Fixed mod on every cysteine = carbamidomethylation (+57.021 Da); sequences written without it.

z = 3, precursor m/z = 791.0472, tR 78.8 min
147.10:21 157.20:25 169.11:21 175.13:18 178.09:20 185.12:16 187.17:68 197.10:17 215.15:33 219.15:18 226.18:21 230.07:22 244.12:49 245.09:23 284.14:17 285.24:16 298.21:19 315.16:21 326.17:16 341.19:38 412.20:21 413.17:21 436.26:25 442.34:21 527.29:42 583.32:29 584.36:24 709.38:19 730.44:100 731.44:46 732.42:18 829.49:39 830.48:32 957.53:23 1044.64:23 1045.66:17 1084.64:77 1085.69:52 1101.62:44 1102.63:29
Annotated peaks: y5 at 730.44, a2 at 187.17, y5 M+1 at 731.44, y9 at 1101.62, y6 at 829.49, b2 at 215.15, y9 M+1 at 1102.63, y4 at 583.32, y3 at 436.26, y1-H2O at 157.20, y8 at 1044.64, b9 at 957.53, y1 at 175.13, y8 M+1 at 1045.66
Possible identities:
- ITSEPQDADVTLGNTVFFTCR	good, 90%
Matched intensity: 43% | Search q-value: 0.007 | Order taken from the database: I1-T2, S3-D9, V10-L12, N14-T15, T19-C20

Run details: The proteins had been digested by trypsin. Peptide fragmentation: HCD. Fragment m/z values are accurate only to about 0.5.